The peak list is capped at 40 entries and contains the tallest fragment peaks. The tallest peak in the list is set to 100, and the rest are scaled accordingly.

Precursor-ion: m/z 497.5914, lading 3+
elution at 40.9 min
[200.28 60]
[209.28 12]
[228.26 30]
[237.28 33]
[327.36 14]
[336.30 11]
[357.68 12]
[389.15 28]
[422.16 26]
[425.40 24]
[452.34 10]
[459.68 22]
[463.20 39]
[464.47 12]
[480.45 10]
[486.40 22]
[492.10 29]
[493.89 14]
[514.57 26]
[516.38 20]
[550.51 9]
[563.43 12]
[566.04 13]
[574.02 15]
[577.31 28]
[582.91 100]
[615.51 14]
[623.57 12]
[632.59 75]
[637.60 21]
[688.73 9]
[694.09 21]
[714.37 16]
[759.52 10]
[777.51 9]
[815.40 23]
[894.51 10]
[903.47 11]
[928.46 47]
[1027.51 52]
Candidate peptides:
  NLVHVITHGEEKD 99%
Elemental formula: C64H103N19O22
Matched intensity: 67%
Cleavages seen: 10 of 12
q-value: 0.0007
Protein's organism: Pogona vitticeps
Neutral mass: 1489.752 Da
Order not shown by the fragments: K12-D13
Peaks accounted for: 200.28 -> a2 | 228.26 -> b2 | 327.36 -> b3 | 357.68 -> y6++ | 389.15 -> b7++ or y10+++ | 422.16 -> y11+++ | 459.68 -> y12+++ | 486.40 -> b9++ | 514.57 -> y9++ | 563.43 -> b5 | 574.02 -> y10-H2O++ | 577.31 -> y5 | 582.91 -> y10++ | 615.51 -> b11++ | 632.59 -> y11++ | 714.37 -> y6 | 759.52 -> b7-H2O | 777.51 -> b7 | 815.40 -> y7 | 928.46 -> y8 | 1027.51 -> y9

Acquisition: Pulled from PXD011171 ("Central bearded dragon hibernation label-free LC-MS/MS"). The sample material stems from Pogona vitticeps. enzyme=trypsin. Mass spectrometer: Orbitrap Fusion Lumos. Fragment m/z values are accurate only to about 0.5.